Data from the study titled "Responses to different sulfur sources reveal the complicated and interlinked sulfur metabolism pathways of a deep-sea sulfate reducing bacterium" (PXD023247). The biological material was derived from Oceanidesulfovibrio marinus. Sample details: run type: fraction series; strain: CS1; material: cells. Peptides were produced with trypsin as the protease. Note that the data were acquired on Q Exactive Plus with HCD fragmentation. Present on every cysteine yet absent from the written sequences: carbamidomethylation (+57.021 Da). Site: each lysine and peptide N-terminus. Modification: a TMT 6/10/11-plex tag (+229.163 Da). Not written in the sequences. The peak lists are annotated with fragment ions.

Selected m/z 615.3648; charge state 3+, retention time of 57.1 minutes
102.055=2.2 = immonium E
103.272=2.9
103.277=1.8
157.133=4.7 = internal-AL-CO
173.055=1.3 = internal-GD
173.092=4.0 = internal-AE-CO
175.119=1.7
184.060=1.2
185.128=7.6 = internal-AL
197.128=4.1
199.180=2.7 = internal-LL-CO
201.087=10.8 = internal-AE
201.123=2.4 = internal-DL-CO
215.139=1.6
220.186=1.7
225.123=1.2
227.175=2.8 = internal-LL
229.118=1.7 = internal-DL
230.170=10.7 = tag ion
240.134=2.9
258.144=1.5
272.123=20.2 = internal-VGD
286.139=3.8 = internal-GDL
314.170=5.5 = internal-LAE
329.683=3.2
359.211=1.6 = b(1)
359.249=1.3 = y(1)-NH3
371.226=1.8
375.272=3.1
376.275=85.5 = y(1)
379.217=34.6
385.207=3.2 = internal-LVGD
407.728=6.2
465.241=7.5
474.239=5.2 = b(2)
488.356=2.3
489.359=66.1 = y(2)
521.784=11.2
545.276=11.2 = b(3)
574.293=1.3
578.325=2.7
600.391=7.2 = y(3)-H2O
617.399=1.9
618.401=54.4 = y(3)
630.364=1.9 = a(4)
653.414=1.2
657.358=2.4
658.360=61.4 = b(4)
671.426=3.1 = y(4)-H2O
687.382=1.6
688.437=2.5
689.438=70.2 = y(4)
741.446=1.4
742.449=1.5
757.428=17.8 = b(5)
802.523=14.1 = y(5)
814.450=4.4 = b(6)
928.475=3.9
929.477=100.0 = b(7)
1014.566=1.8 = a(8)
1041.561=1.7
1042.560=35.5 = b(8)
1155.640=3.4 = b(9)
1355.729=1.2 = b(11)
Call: EDALVGDLLAEIK
Conf.: 99%
Lower-ranked matches: n/a
Modified residues: only the fixed ones
Precursor mass error: +0.9 ppm
Share of listed intensity explained: 85%
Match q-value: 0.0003
Neutral mass: 1843.073 Da
Stretches of unproven order: none